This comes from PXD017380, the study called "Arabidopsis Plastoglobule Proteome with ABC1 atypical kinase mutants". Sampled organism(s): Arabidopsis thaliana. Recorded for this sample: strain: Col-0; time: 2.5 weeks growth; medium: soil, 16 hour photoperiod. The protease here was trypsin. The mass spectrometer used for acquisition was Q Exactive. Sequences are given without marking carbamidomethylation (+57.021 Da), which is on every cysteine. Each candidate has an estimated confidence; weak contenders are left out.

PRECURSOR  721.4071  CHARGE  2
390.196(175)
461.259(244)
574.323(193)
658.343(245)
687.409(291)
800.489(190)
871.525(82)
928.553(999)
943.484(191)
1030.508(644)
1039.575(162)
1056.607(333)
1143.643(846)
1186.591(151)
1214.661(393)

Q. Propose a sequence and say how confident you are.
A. GVAASQGALLLAGGEK
Est. probability: 99%

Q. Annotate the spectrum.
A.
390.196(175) [y4]
461.259(244) [none]
574.323(193) [y6]
658.343(245) [none]
687.409(291) [y7]
800.489(190) [y8]
871.525(82) [y9]
928.553(999) [y10]
943.484(191) [none]
1030.508(644) [none]
1039.575(162) [y11-NH3]
1056.607(333) [y11]
1143.643(846) [y12]
1186.591(151) [none]
1214.661(393) [y13]

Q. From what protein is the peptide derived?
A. ATP-dependent Clp protease proteolytic subunit 6, chloroplastic (CLPP6, Q9SAA2), residues 171 to 186; the same sequence is also encoded elsewhere (other genes: 2).